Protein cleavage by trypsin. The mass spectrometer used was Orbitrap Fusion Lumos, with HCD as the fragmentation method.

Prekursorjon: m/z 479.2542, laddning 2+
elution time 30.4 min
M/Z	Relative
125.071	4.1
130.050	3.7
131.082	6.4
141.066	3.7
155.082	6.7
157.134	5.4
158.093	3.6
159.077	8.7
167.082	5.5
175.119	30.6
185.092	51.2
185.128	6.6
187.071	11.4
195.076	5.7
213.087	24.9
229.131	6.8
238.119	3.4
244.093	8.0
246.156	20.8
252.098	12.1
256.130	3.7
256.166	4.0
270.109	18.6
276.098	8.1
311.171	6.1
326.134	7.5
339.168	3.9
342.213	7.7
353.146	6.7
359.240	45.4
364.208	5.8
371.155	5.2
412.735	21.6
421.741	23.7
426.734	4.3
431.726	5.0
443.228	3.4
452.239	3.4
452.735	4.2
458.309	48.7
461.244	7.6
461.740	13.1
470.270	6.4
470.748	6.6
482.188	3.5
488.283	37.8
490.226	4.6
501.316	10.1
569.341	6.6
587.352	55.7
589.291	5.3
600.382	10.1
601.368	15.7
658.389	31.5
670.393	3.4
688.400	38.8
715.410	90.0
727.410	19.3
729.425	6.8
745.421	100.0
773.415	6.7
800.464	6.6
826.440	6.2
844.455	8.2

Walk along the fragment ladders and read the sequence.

The precursor m/z of 479.2542 at charge 2+ translates to a neutral mass of 956.494 Da.

y series from the C-terminal end, starting value H2O + H+ (19.018):
y1 175.119: +156.101 = R
y2 246.156: +71.037 = A
y3 359.240: +113.084 = L/I
y4 458.309: +99.069 = V
y5 587.352: +129.043 = E
y6 688.400: +101.048 = T
y7 745.421: +57.021 = G
What is left from the last y ion to MH+: 212.08 = a gap consistent with D + P

Take a proton (1.007) as the start and read the b series from the N-terminus:
b2 213.087: +212.080 = a gap consistent with D + P
b3 270.109: +57.022 = G
b4 371.155: +101.046 = T

What the steps support is {212.080}GTEVLAR; they leave the rest open. Leu and Ile weigh the same, so both are written L.

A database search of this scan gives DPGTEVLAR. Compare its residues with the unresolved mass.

The gap of 212.080 is DP, calculated 212.080.
Whole peptide: calculated 956.493 Da, measured 956.494.

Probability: 99%
Labelled peaks:
GT-CO internal	131.082
GT-H2O internal	141.066
PG internal	155.082
LA-CO internal	157.134
y1-NH3	158.093
GT internal	159.077
y1	175.119
a2	185.092
LA internal	185.128
b2-H2O	195.076
b2	213.087
y2-NH3	229.131
PGT-H2O internal	238.119
y2	246.156
b3-H2O	252.098
PGT internal	256.130
b3	270.109
y3-NH3	342.213
b4-H2O	353.146
y3	359.240
y7-H2O²⁺	364.208
b4	371.155
y8-H2O²⁺	412.735
y8²⁺	421.741
y4	458.309
b5-H2O	482.188
y5-H2O	569.341
y5	587.352
y6-H2O	670.393
y6	688.400
y7-H2O	727.410
y7	745.421
Probable second peptide in the scan: GGEGGLELAR (2+, m/z 479.75): b3 244.093, y4 488.283, y5 601.368, y6 658.389, y7 715.410, y8 844.455